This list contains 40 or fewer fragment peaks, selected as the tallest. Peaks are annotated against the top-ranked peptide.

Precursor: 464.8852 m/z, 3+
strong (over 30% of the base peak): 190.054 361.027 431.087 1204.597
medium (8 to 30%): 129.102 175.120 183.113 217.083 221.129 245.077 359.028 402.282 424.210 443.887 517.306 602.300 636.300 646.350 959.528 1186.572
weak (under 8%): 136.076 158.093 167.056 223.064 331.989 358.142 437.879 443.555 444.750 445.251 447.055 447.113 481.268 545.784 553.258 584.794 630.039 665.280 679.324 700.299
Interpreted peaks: 175.120 -> y1+; 402.282 -> y3+; 517.306 -> y4+; 646.350 -> y5+; 444.750 -> y7++; 959.528 -> y8+; 602.300 -> y10++; 190.054 -> b1+; 158.093 -> y1-NH3+; 1186.572 -> y10-NH3+; 443.555 -> prec-CH4SO+++
Potential peptides:
#1 [+42.0106]-M[+15.9949]DEANKEDVKR, 0.99
Elemental formula: C55H93N17O23S
Calculated monoisotopic mass: 1391.6351 Da
Precursor mass error: -0.9 ppm
Intensity explained: 28%
Cleavages seen: 7 of 10
Taxon: Drosophila melanogaster
Observed mass: 1391.634 Da
Order not shown by the fragments: D2-E3, N5-K6, V9-K10

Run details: Origin (species): Drosophila melanogaster. The sample: strain: w1118; material: sperm from seminal vesicles; time: 7 days old; medium: cornmeal medium. Proteolysis was carried out with trypsin. Mass spectrometer used: Q Exactive.